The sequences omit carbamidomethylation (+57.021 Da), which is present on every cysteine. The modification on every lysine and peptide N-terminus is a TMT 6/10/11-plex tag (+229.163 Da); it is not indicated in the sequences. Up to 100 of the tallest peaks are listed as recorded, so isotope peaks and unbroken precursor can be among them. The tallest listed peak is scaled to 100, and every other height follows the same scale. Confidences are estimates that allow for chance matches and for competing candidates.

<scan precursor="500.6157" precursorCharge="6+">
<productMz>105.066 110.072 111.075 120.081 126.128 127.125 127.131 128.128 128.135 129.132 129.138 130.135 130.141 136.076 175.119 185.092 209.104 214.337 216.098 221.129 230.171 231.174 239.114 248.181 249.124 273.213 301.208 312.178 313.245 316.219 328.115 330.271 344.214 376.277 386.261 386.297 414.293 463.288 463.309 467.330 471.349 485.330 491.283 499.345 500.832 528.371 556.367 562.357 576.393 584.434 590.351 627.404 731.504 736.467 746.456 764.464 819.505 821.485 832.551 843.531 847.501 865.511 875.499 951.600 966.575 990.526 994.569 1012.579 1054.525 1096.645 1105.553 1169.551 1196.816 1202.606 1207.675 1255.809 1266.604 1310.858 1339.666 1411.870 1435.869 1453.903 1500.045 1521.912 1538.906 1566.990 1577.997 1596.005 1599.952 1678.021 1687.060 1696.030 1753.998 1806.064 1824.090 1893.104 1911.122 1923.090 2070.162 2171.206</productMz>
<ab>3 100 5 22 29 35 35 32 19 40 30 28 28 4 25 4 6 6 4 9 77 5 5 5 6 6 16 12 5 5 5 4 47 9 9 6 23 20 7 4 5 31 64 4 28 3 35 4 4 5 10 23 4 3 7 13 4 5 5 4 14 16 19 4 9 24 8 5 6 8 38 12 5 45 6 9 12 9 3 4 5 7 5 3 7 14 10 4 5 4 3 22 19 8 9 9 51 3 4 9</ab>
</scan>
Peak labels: 175.119 -> y1 +R | 1054.525 -> y6 | 1169.551 -> y7 +D | 1266.604 -> y8 +P | 301.208 -> b1 +A | 414.293 -> b2 +I | 485.330 -> b3 +A | 556.367 -> b4 +A | 627.404 -> b5 +A | 764.464 -> b6 +H | 865.511 -> b7 +T | 1012.579 -> b8 +F | 1596.005 -> b11 +LLK | 875.499 -> y5-64 | 990.526 -> y6-64 | 1105.553 -> y7-64 | 1202.606 -> y8-64 | 1339.666 -> y9-64 | 1923.090 -> y12-64 | 2070.162 -> y13-64 | 746.456 -> b6-18 | 847.501 -> b7-18 | 994.569 -> b8-18 | 1577.997 -> b11-18 | 2171.206 -> b16-18 | 273.213 -> a1 | 386.297 -> a2 | 528.371 -> a4 | 736.467 -> a6 | 328.115 -> int PDD | 584.434 -> int LLK | 731.504 -> int FLLK | 110.072 -> immonium H | 120.081 -> immonium F | 230.171 -> tag ion | 126.128 -> tag reporter | 127.125 -> tag reporter | 127.131 -> tag reporter | 128.128 -> tag reporter | 128.135 -> tag reporter | 129.132 -> tag reporter | 129.138 -> tag reporter | 130.135 -> tag reporter | 130.141 -> tag reporter | 111.075 -> immonium H M+1 | 231.174 -> tag ion M+1
Putative IDs:
1. AIAAAHTFLLKHPDDEM[Oxidation]MKR - low, 60%
2. AIAAAHTFLLKHPDDEMM[Oxidation]KR - low, 40%
The site of the modification is ambiguous.
Protein match: Cartilage-associated protein (CRTAP, O75718) | Measured neutral mass: 2997.651 Da

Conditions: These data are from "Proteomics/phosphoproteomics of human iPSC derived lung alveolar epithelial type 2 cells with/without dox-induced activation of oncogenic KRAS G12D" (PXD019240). Species sampled: Homo sapiens. Sample details: strain: iPSC line with NKX2-1 GFP and SFTPC tdTomato reporters; material: iPSC-derived alveolar epithelial type 2 cells; genotype: doxycycline-inducible KRAS G12D in AAVS1; extract: whole proteome; tmt mix: doxycycline vs vehicle. The peptides come from proteins digested with trypsin. The peptides were measured on Q Exactive HF-X. Multiply charged fragments may be listed at their singly charged m/z, since the data were charge-deconvoluted.